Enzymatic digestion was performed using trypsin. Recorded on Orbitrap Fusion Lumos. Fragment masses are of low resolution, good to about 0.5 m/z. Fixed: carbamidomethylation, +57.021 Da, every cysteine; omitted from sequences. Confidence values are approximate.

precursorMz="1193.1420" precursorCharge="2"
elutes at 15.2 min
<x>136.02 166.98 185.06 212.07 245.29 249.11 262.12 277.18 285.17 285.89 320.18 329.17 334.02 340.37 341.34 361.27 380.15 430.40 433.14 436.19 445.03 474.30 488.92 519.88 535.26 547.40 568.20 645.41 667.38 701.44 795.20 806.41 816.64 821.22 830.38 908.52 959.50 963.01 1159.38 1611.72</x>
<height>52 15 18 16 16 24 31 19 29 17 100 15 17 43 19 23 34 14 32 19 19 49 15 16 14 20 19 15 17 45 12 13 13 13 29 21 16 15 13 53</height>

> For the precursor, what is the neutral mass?
The expression (m/z − 1.00728) × 2 evaluates to 2384.269 Da.

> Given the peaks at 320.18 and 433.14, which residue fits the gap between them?
The interval measures 112.96 and matches leucine or isoleucine (L/I), residue mass 113.08.

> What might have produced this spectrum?
GVYLINNPNQISLEENILVSR (prob. 0.99)

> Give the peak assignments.
262.12  y2+
361.27  y3+
474.30  y4+
701.44  y6+
830.38  y7+
959.50  y8+
1611.72  y14+
806.41  y14++
320.18  b3+
433.14  b4+
136.02  imm. Y

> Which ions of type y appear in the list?
y2, y3, y4, y6, y7, y8 and y14.

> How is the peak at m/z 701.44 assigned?
m/z 701.44 is labelled y6+, which refers to the last 6 residues (NILVSR), charge 1+.